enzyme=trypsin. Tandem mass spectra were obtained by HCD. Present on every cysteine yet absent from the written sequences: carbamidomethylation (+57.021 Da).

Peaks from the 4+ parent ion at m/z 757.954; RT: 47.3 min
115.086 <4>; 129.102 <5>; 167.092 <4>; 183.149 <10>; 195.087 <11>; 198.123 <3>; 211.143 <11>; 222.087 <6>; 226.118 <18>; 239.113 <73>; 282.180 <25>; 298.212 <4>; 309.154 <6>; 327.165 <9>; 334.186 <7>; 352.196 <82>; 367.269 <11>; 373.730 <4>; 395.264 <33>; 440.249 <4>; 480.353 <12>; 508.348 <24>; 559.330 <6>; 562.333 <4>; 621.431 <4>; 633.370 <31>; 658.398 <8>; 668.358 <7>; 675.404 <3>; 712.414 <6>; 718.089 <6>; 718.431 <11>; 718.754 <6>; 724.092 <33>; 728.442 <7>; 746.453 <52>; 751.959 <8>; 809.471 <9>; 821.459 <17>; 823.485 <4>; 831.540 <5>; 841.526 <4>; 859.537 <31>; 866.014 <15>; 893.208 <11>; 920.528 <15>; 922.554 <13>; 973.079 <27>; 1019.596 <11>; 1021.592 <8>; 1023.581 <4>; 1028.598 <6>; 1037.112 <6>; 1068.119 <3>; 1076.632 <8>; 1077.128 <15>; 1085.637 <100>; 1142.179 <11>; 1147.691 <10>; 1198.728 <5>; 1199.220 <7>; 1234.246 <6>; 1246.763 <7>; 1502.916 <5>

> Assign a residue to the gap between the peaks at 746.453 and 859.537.
The gap amounts to 113.084; the matching residue is leucine or isoleucine (L/I) at residue mass 113.084.

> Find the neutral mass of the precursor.
3027.787 Da, the result of (m/z minus 1.00728) times 4.

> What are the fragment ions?
1085.637: y19++, 352.196: b3+, 239.113: b2+, 746.453: b7+, 724.092: y19+++, 395.264: int. LPLA, 859.537: b8+, 633.370: b6+, 973.079: y17++, 282.180: int. PLA, 508.348: int. PLALL, 226.118: int. PQ, 821.459: y7+, 920.528: y8+, 866.014: y15++, 1077.128: y19-NH3++, 922.554: y16++, 1019.596: y9+, 211.143: int. LP, 893.208: y24+++, 1142.179: y20++, 183.149: int. LP-CO, 1147.691: y10+, 327.165: int. PQT, 809.471: y14++, 658.398: y6+, 1076.632: y19-H2O++, 751.959: y13++, 1199.220: y21++ 13C, 668.358: int. PQTLLD, 334.186: b3-H2O+, 728.442: b7-H2O+, 1246.763: y11+, 309.154: int. PQT-H2O, 559.330: y5+, 1037.112: y18++, 1234.246: y22++, 1028.598: y18-NH3++, 1502.916: y13+, 129.102: y1-H2O+, 831.540: a8+, 1198.728: y21++, 841.526: b8-H2O+, 440.249: int. LPQT, 562.333: b5+, 373.730: b7++, 298.212: int. LAL, 198.123: int. PQ-CO

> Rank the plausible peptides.
THLPLALLPQTLLDQKVKVVYVARNAK
Estimated confidence: secure
Alternative assignments: none

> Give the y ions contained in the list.
y5, y6, y7, y8, y9, y10, y11, y13, y14, y15, y16, y17, y18, y19, y20, y21, y22 and y24.

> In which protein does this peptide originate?
Sulfotransferase 1A1 (SULT1A1, P50225), residues 107 to 133; number of other genes with the same peptide: 1.

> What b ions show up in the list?
b2, b3, b5, b6, b7 and b8.